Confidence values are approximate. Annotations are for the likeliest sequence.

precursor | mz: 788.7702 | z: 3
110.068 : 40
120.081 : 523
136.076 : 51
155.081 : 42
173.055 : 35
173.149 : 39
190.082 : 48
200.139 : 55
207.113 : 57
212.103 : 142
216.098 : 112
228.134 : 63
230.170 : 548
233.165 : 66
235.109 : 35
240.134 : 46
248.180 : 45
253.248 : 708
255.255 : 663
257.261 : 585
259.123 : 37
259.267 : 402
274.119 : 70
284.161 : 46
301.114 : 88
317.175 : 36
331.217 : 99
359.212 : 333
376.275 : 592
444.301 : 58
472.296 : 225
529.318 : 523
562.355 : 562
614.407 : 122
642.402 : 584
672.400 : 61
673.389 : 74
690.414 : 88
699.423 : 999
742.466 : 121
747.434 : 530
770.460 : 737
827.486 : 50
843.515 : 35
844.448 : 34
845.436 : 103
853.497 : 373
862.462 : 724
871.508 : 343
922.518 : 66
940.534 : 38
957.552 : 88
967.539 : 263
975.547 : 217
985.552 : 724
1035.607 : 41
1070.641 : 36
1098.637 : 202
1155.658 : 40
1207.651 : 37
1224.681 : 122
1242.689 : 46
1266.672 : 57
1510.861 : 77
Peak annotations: 376.275 y1; 562.355 y2; 690.414 y3; 747.434 y4; 862.462 y5; 975.547 y6; 1266.672 y9; 359.212 b1; 472.296 b2; 529.318 b3; 642.402 b4; 699.423 b5; 770.460 b6; 871.508 b7; 985.552 b8; 1098.637 b9; 1155.658 b10; 1242.689 b11; 672.400 y3-H2O; 673.389 y3-NH3; 845.436 y5-NH3; 853.497 b7-H2O; 967.539 b8-H2O; 1224.681 b11-H2O; 331.217 a1; 444.301 a2; 614.407 a4; 742.466 a6; 843.515 a7; 957.552 a8; 1070.641 a9; 173.055 int. N[Deamidated]G; 200.139 int. NI-CO; 207.113 int. SF-CO; 216.098 int. TN; 228.134 int. NI; 235.109 int. SF; 301.114 int. N[Deamidated]GQ; 120.081 imm. F; 230.170 intact tag
What it could be:
1. [TMT6plex]-EIGLGATNIGSFIN[Deamidated]GQWK[TMT6plex] (confidence 0.99)
PTMs: a TMT 6/10/11-plex tag on the N-terminus, deamidation on N14 and a TMT 6/10/11-plex tag on K18
Elemental formula: C102[13C]8H172N24[15N]2O31
Theoretical neutral mass: 2363.2891 Da
Precursor error: -0.1 ppm
Bonds covered: 17 of 17
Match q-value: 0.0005
Observed mass: 2363.289 Da
Residues whose order the peaks leave open: none

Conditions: The sample was obtained from Lathyrus oleraceus subsp. oleraceus. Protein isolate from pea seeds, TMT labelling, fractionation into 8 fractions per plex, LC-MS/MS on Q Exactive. Sample details: material: seed protein isolate. The digesting enzyme was trypsin. Mass spectrometer used: Q Exactive.